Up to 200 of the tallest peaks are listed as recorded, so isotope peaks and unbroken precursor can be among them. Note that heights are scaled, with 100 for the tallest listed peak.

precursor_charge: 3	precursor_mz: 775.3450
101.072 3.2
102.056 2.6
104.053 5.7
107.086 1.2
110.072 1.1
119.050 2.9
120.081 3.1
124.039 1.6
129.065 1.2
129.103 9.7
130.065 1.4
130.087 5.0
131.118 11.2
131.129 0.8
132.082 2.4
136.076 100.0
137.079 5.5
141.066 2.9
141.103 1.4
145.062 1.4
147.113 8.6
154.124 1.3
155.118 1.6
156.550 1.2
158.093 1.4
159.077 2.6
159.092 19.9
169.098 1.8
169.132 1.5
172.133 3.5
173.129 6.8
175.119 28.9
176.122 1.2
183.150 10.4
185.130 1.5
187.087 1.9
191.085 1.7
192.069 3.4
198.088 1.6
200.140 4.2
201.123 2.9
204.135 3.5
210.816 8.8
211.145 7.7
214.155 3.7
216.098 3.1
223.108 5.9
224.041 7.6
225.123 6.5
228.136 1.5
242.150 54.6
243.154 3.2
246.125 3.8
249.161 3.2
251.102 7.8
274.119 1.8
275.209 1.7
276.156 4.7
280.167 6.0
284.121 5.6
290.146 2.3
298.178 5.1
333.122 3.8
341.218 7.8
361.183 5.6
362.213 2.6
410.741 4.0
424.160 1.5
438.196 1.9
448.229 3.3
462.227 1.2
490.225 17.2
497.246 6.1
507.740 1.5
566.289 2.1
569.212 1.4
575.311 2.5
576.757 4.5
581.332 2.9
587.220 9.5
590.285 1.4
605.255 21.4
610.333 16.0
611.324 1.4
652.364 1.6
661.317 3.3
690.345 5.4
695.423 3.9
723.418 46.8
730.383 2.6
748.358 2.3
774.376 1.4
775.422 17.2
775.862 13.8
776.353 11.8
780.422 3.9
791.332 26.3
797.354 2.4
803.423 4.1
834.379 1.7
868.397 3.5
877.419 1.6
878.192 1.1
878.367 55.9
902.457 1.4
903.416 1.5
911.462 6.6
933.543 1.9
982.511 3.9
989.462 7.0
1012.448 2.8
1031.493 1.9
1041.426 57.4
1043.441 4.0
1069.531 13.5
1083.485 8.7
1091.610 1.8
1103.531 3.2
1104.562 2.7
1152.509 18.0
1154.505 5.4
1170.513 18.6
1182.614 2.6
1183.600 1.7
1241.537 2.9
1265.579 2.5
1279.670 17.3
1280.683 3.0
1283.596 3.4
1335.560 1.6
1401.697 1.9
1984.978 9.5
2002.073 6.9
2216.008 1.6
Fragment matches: y1 at 175.12; y2 at 290.15; y3 at 361.18; y4 at 490.23; y5 at 605.26; y6 at 791.33; y7 at 878.37; y8 at 1041.43; y9 at 1154.51; y10 at 1241.54; b6 at 587.22; b8 at 797.35; b9 at 868.40; b11 at 1012.45; b12 at 1083.49; b13 at 1170.51; b14 at 1283.60; y1-NH3 at 158.09; b6-H2O at 569.21; b13-H2O at 1152.51; b13-H2O^2 at 576.76; b14-H2O at 1265.58; a2 at 251.10; internal GA-CO at 101.07; internal GA at 129.07; internal AS-H2O at 141.07; internal SG at 145.06; internal AS at 159.08; internal SI-CO at 173.13; internal PL-CO at 183.15; internal LA at 185.13; internal ASG-H2O at 198.09; internal SI at 201.12; internal PL at 211.15; internal ASG at 216.10; internal SW-CO at 246.13; internal SW at 274.12; imm E at 102.06; imm H at 110.07; imm Y at 136.08; imm W at 159.09; imm Y iso1 at 137.08; y1 iso1 at 176.12
Proposed peptide: YN[Deamidated]GGGHPLASGASIYSWDEADR - fairly confident
Formula: C101H142N28O36
Theoretical neutral mass: 2323.0142 Da
Precursor error: -0.4 ppm
Intensity explained: 51%
Taxon: Bacillus subtilis

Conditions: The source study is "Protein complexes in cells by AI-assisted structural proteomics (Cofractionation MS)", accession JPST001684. Derived from Bacillus subtilis subsp. subtilis str. 168. The sample: strain: 168. Proteins were proteolysed with trypsin. Note that the instrument was Q Exactive.